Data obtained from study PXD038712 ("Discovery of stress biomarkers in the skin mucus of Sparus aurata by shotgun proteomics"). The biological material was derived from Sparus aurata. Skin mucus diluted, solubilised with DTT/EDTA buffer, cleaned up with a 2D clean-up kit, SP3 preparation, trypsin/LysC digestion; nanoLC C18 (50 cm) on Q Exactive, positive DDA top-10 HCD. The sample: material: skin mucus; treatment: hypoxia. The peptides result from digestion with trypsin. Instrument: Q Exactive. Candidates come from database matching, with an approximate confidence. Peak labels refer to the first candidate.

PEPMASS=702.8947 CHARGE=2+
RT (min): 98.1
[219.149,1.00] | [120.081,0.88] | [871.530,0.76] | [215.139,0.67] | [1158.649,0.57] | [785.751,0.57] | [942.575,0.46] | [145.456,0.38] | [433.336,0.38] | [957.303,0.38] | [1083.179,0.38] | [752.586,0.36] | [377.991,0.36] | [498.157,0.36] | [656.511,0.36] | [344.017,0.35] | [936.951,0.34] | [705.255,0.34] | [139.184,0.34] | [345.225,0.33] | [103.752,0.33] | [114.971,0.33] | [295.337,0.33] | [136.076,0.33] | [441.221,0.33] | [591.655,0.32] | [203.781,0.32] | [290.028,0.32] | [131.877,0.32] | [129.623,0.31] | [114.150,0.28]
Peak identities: {"imm F": 120.081, "a2": 219.149, "y3": 345.225, "y8": 871.530, "y9": 942.575, "y11": 1158.649}
Putative peptide: VFSEASLNLVAVR, 90%
Elemental formula: C63H105N17O19
Mass error: -1.7 ppm
Share of listed intensity explained: 31%
Backbone bonds with an ion: 4 of 12
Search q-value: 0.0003
From protein: Fatty acid synthase (FASN, A0A671VFH0)
Residues: 1393-1405
Organism: Sparus aurata
Order taken from the database: V1-F2, S3-E4, S6-V10, A11-R13